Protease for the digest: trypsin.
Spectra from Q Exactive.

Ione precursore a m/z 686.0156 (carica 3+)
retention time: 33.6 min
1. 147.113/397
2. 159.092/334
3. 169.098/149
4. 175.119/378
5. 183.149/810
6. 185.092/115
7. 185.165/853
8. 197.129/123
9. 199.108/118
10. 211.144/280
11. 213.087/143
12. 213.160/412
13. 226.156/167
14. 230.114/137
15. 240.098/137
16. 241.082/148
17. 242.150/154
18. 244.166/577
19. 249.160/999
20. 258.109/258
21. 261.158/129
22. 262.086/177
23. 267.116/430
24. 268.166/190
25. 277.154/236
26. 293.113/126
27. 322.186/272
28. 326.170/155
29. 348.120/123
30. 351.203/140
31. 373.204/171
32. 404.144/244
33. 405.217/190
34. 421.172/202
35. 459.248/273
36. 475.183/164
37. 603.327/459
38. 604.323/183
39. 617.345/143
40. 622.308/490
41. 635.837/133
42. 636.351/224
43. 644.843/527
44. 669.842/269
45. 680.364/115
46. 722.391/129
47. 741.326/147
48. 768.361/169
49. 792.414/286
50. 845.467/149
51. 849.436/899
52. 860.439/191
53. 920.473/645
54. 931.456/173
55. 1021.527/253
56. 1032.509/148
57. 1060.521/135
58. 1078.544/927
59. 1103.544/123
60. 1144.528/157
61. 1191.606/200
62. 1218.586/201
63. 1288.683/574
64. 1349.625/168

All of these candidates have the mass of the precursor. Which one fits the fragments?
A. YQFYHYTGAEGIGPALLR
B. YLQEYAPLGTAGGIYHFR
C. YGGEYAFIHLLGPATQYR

Answer: B

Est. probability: 0.99
Peak annotations: AP internal at 169.098; y1 at 175.119; PL-CO internal at 183.149; PL internal at 211.144; GTA internal at 230.114; QE-H2O internal at 240.098; LQ internal at 242.150; a2 at 249.160; QE internal at 258.109; PLG internal at 268.166; b2 at 277.154; EY internal at 293.113; y2 at 322.186; b3 at 405.217; QEY internal at 421.172; y3 at 459.248; y4 at 622.308; y12-H2O²⁺ at 635.837; y12²⁺ at 644.843; y13²⁺ at 680.364; b6 at 768.361; y6 at 792.414; y7 at 849.436; y8 at 920.473; y9 at 1021.527; y10-H2O at 1060.521; y10 at 1078.544; y12 at 1288.683